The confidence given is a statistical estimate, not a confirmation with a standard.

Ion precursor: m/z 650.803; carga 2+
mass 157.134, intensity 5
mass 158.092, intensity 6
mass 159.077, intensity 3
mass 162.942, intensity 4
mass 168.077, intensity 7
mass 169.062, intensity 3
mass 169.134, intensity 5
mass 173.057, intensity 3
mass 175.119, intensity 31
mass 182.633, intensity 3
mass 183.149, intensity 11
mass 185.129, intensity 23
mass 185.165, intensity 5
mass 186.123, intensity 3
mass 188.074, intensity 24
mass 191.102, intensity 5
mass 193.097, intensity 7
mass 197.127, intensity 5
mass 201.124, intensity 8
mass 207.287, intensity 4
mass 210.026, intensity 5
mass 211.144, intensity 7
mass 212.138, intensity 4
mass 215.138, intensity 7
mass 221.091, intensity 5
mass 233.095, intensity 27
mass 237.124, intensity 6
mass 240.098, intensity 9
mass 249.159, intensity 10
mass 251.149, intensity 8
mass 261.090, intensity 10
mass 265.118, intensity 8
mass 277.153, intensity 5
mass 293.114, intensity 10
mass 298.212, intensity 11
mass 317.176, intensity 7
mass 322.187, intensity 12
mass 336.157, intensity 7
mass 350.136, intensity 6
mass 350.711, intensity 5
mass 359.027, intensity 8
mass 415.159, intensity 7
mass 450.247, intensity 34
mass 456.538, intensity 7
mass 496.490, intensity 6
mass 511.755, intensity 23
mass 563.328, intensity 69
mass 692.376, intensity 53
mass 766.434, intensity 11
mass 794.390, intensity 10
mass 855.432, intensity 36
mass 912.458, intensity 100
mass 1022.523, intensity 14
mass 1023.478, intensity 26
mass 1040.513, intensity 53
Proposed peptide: MEQGYELQFR - 0.99
PTMs: none
Elemental formula: C57H85N15O18S
Monoisotopic mass: 1299.5918 Da
Share of listed intensity explained: 65%
Neutral mass: 1299.591 Da
Residues whose order the peaks leave open: M1-E2
Annotation: y1-17 = 158.092 | y1 = 175.119 | int GY-28 = 193.097 | int GY = 221.091 | a2 = 233.095 | b2 = 261.090 | int YE-28 = 265.118 | int YE = 293.114 | y2 = 322.187 | int GYE = 350.136 | y3 = 450.247 | y8-18^2+ = 511.755 | y4 = 563.328 | y5 = 692.376 | y6 = 855.432 | y7 = 912.458 | y8-17 = 1023.478 | y8 = 1040.513

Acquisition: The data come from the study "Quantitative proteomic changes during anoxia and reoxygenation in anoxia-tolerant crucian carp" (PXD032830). Recorded for this sample: organism: Carassius carassius. The digesting enzyme was trypsin. MS instrument: Q Exactive.